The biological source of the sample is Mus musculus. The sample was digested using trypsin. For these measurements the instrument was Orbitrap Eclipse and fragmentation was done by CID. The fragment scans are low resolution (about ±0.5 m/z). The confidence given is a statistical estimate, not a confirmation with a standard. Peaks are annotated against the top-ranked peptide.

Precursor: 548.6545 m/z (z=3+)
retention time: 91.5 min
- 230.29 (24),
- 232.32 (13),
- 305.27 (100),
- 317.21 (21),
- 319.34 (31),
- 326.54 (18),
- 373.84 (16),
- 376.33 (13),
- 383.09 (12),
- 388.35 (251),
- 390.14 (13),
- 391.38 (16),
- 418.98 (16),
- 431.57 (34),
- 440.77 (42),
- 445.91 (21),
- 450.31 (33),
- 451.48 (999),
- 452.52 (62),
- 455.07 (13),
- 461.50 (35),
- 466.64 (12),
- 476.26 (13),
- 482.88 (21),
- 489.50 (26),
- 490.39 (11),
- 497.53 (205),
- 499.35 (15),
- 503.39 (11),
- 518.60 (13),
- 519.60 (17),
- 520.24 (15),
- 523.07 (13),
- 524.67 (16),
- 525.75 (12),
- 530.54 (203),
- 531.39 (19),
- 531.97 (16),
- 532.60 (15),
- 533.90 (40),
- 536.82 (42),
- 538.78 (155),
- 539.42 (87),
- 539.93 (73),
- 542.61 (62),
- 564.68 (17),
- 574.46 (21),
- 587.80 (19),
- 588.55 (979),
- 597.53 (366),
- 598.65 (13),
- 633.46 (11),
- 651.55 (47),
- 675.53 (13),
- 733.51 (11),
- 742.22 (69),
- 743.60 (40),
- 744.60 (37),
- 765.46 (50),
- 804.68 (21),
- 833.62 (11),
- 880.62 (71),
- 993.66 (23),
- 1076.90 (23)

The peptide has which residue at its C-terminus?
K = lysine.

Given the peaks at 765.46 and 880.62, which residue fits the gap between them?
gap=115.16; residue=aspartate (D); residue mass=115.03

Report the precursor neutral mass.
A neutral mass of 1642.942 Da follows from (m/z − 1.00728) × 3.

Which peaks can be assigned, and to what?
y1 = 451.48 | b6++ = 497.53 | b7-H2O++ = 538.78 | b2 = 539.42 | b8-H2O++ = 588.55 | y3 = 651.55 | b4 = 765.46 | b5 = 880.62 | b6 = 993.66

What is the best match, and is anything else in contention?
- [TMTpro]-FSPEDLTVK[TMTpro] (0.98)

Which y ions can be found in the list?
y1 and y3.

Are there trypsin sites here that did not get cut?
Zero.